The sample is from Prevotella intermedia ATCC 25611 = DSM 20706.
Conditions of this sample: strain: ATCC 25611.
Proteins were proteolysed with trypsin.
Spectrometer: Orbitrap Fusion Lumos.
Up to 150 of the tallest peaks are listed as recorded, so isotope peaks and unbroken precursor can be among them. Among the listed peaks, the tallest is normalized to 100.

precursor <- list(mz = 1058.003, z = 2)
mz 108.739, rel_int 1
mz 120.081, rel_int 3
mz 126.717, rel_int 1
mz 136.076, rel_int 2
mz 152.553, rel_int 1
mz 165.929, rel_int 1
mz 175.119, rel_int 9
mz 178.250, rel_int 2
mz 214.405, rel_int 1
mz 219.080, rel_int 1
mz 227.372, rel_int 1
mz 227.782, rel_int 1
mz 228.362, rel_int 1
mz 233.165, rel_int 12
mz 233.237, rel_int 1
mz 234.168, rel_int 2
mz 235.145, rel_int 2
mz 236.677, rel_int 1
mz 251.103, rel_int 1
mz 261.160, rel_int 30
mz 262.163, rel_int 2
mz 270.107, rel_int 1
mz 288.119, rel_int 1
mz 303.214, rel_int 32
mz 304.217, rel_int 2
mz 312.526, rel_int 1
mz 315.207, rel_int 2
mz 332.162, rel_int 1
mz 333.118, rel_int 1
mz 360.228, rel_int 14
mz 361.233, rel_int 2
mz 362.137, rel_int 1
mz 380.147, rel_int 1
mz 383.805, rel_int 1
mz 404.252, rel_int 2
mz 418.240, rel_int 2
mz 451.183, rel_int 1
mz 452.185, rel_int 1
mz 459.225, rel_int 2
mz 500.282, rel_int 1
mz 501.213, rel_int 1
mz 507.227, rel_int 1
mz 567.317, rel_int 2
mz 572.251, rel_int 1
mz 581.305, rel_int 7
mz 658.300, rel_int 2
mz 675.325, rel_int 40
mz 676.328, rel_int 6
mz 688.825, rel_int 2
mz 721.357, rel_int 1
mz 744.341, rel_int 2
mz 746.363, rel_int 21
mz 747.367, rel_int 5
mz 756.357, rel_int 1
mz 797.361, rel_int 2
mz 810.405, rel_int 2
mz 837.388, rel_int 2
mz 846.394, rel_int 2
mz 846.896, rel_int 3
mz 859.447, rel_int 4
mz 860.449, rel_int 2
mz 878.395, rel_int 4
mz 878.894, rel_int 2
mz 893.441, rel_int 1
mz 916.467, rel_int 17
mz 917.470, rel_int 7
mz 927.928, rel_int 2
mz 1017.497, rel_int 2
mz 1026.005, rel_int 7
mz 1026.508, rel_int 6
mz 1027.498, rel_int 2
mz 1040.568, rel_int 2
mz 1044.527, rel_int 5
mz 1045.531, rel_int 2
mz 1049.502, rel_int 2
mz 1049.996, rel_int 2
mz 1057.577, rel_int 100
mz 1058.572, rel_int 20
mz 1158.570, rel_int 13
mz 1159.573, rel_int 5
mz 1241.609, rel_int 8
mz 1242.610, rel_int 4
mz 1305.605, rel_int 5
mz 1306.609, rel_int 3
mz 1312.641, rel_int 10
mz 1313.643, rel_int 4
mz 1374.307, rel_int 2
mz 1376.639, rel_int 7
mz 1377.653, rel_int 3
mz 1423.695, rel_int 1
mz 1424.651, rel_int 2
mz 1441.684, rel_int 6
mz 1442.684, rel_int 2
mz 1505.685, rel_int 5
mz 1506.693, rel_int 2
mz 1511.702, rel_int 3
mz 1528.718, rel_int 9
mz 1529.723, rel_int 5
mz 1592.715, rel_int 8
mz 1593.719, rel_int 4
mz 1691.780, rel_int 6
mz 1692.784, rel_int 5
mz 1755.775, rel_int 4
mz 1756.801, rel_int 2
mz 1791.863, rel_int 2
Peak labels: y1 at 175.12; y2 at 303.21; y3 at 418.24; y5 at 675.33; y6 at 746.36; y7 at 859.45; y8 at 916.47; y9 at 1044.53; y10 at 1158.57; y11 at 1305.61; y12 at 1376.64; y12^2 at 688.83; y13 at 1505.69; y14 at 1592.72; y15 at 1755.78; y15^2 at 878.40; y16^2 at 927.93; b2 at 261.16; b3 at 360.23; b7 at 810.41; y5-NH3 at 658.30; y9-NH3 at 1027.50; y11-CH4SO at 1241.61; y12-CH4SO at 1312.64; y13-CH4SO at 1441.68; y13-H2O^2 at 744.34; y14-CH4SO at 1528.72; y15-CH4SO at 1691.78; y15-CH4SO^2 at 846.39; b6-H2O at 721.36; b8-CH4SO at 893.44; a2 at 233.17; prec-CH4SO^2 at 1026.01; internal AM(ox) at 219.08; internal YS at 251.10; internal SEA-H2O at 270.11; internal SEA at 288.12; internal YSE-H2O at 362.14; internal YSE at 380.15; internal YSEA at 451.18; internal PC(cam)DK at 501.21; immonium F at 120.08; immonium Y at 136.08; a2 M+1 at 234.17; b2 M+1 at 262.16; y2 M+1 at 304.22; b3 M+1 at 361.23; y5 M+1 at 676.33; y6 M+1 at 747.37; y15-CH4SO^2 M+1 at 846.90; y7 M+1 at 860.45; y15^2 M+1 at 878.89; y8 M+1 at 917.47; prec-CH4SO^2 M+1 at 1026.51; y9 M+1 at 1045.53; y10 M+1 at 1159.57; y11-CH4SO M+1 at 1242.61; y11 M+1 at 1306.61; y12-CH4SO M+1 at 1313.64; y12 M+1 at 1377.65; y13-CH4SO M+1 at 1442.68; y13 M+1 at 1506.69; y14-CH4SO M+1 at 1529.72; y14 M+1 at 1593.72; y15-CH4SO M+1 at 1692.78
Call: LFVYSEAM(ox)NQGLAPC(cam)DKR (secure)
PTMs: oxidation on M8 and carbamidomethylation on C15; Chemical formula: C91H143N25O29S2; Monoisotopic mass: 2113.9925 Da; Bonds covered: 15 of 17; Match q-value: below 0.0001; Residues whose order the peaks leave open: L1-F2, P14-C15